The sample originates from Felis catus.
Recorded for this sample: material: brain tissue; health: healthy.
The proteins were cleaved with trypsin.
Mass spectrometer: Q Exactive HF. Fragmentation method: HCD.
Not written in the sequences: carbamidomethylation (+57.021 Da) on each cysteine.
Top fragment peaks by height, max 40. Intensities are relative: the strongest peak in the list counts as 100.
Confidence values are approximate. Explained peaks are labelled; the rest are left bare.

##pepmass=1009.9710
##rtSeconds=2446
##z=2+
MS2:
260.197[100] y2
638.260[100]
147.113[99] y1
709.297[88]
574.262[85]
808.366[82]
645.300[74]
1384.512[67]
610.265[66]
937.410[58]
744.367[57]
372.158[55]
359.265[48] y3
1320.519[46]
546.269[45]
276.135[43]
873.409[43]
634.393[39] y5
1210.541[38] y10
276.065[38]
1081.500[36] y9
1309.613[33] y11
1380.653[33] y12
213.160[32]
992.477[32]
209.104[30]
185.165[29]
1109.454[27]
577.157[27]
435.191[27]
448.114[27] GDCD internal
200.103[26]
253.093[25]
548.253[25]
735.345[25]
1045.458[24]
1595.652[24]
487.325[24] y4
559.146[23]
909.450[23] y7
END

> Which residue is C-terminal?
It is lysine (K).

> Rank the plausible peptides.
QLMEHAVEGDCDFQVLK
Estimated confidence: 0.99

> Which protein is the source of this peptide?
Alpha-2-HS-glycoprotein (AHSG, A0ABI7YYG7), residues 104 to 120.

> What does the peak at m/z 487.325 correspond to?
Ion y4 is the peak at m/z 487.325: the last 4 residues (QVLK), charge 1+.

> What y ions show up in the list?
y1, y2, y3, y4, y5, y7, y9, y10, y11 and y12.

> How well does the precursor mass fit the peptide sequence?
The m/z calculates to 1009.9692, so the error is +1.8 ppm.